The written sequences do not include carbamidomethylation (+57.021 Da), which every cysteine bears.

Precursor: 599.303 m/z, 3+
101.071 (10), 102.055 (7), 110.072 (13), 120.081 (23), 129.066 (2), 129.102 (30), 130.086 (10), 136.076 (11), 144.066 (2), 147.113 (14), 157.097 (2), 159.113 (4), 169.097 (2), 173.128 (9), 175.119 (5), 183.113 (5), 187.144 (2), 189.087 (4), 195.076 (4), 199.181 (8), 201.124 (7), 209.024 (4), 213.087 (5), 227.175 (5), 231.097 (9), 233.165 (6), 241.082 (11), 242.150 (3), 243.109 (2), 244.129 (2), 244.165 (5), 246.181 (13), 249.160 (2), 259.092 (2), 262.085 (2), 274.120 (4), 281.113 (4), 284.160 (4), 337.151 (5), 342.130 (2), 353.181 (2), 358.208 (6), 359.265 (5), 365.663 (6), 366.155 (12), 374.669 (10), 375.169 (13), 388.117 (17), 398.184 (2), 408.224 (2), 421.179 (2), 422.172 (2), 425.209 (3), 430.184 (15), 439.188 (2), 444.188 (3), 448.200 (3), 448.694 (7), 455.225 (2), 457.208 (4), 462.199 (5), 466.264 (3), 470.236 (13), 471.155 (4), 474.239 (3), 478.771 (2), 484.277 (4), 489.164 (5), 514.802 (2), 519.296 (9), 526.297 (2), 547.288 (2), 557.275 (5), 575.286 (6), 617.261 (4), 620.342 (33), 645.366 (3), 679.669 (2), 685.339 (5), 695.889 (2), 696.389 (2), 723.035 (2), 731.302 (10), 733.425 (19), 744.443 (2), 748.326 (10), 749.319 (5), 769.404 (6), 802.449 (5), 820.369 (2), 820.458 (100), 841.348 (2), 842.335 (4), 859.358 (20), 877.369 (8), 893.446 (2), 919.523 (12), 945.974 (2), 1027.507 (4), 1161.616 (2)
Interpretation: EEM[+15.9949]TKNQVSLTCLVK (99%)
PTMs: oxidation on M3
Formula: C74H130N20O27S2
Calculated mass: 1794.8856 Da
Intensity explained: 64%
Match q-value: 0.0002
Stretches of unproven order: K5-N6
Annotation: 101.071: Q immonium | 102.055: a1 | 129.102: y1-H2O | 130.086: y1-NH3 | 147.113: y1 | 173.128: internal SL-CO | 183.113: internal SL-H2O | 201.124: internal SL | 231.097: a2 | 241.082: b2-H2O | 243.109: internal NQ | 246.181: y2 | 259.092: b2 | 262.085: internal TC | 274.120: internal CL | 342.130: b3-CH4SO | 358.208: y6-H2O++ | 359.265: y3 | 366.155: b6-H2O++ | 375.169: internal LTC | 388.117: b3-H2O | 430.184: b7-H2O++ | 439.188: b7++ | 462.199: internal SLTC | 474.239: internal TCLV | 489.164: b4-H2O | 519.296: y4 | 617.261: b5-H2O | 620.342: y5 | 645.366: y11++ | 695.889: y12++ | 696.389: y12++ isotope | 731.302: b6-H2O | 733.425: y6 | 749.319: b6 | 769.404: y13++ | 802.449: y7-H2O | 820.458: y7 | 859.358: b7-H2O | 877.369: b7 | 919.523: y8

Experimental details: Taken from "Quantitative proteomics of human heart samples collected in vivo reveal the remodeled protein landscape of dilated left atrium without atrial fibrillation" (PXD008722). Species sampled: Homo sapiens. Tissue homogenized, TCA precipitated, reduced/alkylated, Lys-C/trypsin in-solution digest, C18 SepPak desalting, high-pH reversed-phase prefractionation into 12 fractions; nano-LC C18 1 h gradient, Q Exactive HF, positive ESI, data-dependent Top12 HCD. Recorded for this sample: material: right atrium biopsy; clinical group: mitral valve regurgitation; fraction: 5. Enzyme: trypsin. The peptide ions were fragmented by HCD.